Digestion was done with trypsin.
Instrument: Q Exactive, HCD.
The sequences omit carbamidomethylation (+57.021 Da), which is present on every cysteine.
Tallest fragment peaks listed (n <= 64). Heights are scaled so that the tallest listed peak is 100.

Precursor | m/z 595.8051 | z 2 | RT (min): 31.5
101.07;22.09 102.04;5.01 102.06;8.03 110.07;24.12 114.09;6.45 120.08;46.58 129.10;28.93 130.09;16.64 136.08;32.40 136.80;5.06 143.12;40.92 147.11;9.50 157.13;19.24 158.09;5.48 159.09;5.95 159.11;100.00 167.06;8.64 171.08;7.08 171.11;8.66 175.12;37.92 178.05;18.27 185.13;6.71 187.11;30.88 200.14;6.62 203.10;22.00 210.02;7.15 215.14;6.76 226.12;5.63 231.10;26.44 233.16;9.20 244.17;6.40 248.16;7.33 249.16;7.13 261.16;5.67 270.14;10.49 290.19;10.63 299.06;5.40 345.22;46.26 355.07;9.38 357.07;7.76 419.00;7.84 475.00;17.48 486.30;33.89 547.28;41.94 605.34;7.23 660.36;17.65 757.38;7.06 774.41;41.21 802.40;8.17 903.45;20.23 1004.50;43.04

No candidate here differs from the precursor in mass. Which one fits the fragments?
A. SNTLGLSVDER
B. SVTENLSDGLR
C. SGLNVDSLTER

B - SVTENLSDGLR. Matched b and y ions: 1 for A, 8 for B and 2 for C.

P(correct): 0.99
Ion assignments: 102.06 (imm(E)), 143.12 (internal GL-CO), 158.09 (y(1)-NH3), 159.11 (a(2)), 171.11 (internal GL), 175.12 (y(1)), 187.11 (b(2)), 203.10 (internal TE-CO), 231.10 (internal TE), 270.14 (b(3)-H2O), 345.22 (y(3)), 547.28 (y(5)), 660.36 (y(6)), 757.38 (y(7)-NH3), 774.41 (y(7)), 903.45 (y(8)), 1004.50 (y(9))